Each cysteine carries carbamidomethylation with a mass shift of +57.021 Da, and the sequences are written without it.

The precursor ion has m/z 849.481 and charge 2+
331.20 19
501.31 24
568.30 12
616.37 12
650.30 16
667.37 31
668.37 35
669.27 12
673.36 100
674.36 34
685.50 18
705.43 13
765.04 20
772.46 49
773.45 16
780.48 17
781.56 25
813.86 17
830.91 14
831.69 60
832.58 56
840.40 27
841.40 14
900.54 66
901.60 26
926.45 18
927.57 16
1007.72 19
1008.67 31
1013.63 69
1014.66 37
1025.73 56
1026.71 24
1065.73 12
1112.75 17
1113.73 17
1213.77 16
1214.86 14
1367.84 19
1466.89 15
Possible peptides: unassigned
Precursor neutral mass: 1696.947 Da

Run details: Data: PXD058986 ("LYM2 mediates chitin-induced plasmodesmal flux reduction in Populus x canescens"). The sample was prepared from Populus tremula x Populus alba. Sample details: strain: INRA 717-1B4; material: leaf; extract: chitin bead affinity pull-down, SDS-PAGE gel slice in-gel tryptic digest. The proteins were cleaved with trypsin. Note that the instrument was LTQ Orbitrap Velos. Expect fragment mass errors of up to 0.5 m/z.